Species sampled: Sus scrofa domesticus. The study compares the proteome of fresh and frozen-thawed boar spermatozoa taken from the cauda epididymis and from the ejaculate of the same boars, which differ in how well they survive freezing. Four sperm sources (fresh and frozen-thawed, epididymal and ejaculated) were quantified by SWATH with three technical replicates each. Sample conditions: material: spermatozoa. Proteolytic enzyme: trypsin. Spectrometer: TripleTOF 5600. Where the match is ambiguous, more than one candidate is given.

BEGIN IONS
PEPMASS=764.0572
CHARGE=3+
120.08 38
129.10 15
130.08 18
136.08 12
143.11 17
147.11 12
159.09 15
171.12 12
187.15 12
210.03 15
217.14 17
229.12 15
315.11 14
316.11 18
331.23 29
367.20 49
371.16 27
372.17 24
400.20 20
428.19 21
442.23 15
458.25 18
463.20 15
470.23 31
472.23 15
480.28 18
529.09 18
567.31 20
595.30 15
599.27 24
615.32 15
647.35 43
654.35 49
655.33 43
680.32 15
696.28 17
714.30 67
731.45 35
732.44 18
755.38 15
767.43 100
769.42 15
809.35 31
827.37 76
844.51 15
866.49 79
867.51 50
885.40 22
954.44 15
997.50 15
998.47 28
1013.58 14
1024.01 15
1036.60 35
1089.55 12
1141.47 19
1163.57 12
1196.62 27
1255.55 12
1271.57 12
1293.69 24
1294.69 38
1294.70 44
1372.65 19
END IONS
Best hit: AVPTGDVEDLPC(cam)GLVLSSIGYK
Probability: 0.90
Other possibilities: none
PTMs: carbamidomethylation on C12
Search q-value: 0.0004
Observed mass: 2289.150 Da
Peak annotations:
y1: 147.11
y3: 367.20
y4: 480.28
y5: 567.31
y6: 654.35
y7: 767.43
y8: 866.49
y10: 1036.60
y11: 1196.62
y12: 1293.69
y12(2+): 647.35
b10: 997.50
PTGD internal: 371.16
immonium Y: 136.08